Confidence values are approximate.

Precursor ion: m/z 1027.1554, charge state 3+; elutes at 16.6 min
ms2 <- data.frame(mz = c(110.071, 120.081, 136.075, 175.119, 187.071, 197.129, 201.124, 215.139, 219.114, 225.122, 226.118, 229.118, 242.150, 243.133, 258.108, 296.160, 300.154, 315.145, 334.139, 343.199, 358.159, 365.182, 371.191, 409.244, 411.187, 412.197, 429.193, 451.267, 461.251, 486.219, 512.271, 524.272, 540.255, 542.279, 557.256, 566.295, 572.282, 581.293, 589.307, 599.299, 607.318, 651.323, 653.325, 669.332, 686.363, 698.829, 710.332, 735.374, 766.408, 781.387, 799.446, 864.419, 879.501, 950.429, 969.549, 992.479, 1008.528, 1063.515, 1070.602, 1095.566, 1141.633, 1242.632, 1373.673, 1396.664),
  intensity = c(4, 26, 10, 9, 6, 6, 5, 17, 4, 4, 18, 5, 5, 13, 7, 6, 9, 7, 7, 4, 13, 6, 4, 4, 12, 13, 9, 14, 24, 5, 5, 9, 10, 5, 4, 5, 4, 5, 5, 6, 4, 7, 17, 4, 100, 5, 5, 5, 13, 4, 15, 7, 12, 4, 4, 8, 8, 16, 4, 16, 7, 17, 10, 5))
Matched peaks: Imm-F 120.081 | y10 1242.632 | y5 653.325 | y9 1095.566 | b9 1063.515 | y3 451.267 | y6 766.408 | y7 879.501 | Imm-Y 136.075 | y11 1373.673 | y1 175.119 | y8 1008.528 | b8 992.479 | b7 864.419 | int(FAD) 334.139 | b6 735.374 | a2 201.124 | b12^2+ 698.829 | b2 229.118 | y4 566.295 | b5-H2O 589.307 | b5 607.318 | Imm-H 110.071
Best hit: IDQLHQEQAFADFYMFSELLSDYIR [99%]
PTMs: none
Formula: C141H203N33O43S
Matched intensity: 36%
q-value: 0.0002
Neutral mass: 3078.444 Da
Residues the ladder does not order: I1-D2, Q3-H5, F10-D12, F13-Y14, Y23-I24

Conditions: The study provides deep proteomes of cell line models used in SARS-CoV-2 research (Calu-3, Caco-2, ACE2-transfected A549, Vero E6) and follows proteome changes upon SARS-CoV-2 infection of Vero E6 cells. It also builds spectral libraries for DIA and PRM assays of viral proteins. Recorded for this sample: material: cells. Proteins were cut into peptides with trypsin. MS/MS acquired on Orbitrap Fusion Lumos.